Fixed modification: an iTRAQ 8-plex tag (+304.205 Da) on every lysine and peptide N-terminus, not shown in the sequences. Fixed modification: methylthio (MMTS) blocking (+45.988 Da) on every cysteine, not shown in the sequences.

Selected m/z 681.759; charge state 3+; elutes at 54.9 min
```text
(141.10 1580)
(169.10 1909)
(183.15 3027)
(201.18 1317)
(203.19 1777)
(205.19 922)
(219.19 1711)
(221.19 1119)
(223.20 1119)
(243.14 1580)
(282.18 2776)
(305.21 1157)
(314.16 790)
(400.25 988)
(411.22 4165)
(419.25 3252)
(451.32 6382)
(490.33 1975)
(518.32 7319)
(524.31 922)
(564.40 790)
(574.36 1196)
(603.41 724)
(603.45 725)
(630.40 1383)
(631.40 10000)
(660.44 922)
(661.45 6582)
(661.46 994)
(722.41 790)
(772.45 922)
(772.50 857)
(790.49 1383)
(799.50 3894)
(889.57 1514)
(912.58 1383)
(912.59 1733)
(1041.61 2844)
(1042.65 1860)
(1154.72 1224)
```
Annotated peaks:
  451.32 y1
  564.40 y2
  661.45 y3
  790.49 y4
  889.57 y5
  419.25 b1
  518.32 b2
  631.40 b3
  799.50 b5
  912.58 b6
  1041.61 b7
  1154.72 b8
  490.33 a2
  603.41 a3
  169.10 int(PA)
  411.22 int(PALE)
  305.21 cleaved tag
Putative peptide: NVIPALELVEPIK (confidence 0.99)
Matched intensity: 65%
Backbone bonds with an ion: 11 of 12
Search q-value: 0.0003
Protein: Prosaposin (PSAP, P07602)
Residues: 291-303
Observed mass: 2042.255 Da
Order not fixed by the main ion series: P4-A5

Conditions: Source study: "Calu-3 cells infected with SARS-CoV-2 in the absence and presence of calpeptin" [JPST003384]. Organism of origin: Homo sapiens. Experimental condition: strain: Calu-3; material: cells. The digestion used trypsin. The instrument was TripleTOF 5600.